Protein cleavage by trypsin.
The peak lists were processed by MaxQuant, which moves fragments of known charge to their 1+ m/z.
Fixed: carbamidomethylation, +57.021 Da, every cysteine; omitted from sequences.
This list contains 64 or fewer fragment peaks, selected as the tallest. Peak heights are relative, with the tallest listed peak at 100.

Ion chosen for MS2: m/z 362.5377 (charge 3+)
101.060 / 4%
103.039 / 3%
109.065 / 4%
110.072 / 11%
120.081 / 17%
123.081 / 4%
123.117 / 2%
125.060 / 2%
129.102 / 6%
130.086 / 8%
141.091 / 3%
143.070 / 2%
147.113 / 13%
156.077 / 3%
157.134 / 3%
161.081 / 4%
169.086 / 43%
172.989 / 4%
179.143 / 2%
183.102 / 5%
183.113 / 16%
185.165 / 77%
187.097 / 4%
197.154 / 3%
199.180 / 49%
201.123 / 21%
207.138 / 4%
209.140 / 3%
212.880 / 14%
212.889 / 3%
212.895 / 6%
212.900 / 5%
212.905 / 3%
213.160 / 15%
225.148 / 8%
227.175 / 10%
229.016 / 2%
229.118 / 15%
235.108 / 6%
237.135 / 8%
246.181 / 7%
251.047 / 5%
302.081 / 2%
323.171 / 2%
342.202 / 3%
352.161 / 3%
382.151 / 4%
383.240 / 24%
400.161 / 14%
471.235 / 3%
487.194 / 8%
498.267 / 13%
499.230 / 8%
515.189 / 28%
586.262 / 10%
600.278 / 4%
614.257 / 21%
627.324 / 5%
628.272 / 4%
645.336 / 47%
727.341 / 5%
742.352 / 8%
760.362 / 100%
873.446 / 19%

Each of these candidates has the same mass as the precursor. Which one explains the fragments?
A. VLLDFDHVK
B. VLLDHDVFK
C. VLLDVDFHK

Choose A, VLLDFDHVK. Matched b and y fragment ions: 9 for A, 6 for B and 6 for C.

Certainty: 99%
Fragment assignments:
147.113 → y1 +K
246.181 → y2 +V
383.240 → y3 +H
498.267 → y4 +D
645.336 → y5 +F
323.171 → y5^2
760.362 → y6 +D
873.446 → y7 +L
213.160 → b2 +VL
129.102 → y1-18
130.086 → y1-17
627.324 → y5-18
742.352 → y6-18
185.165 → a2
199.180 → int. LL-28
201.123 → int. LD-28
209.140 → int. HV-28
227.175 → int. LL
229.118 → int. LD
237.135 → int. HV
342.202 → int. LLD
352.161 → int. DHV
400.161 → int. FDH
499.230 → int. FDHV
515.189 → int. DFDH
110.072 → immonium H
120.081 → immonium F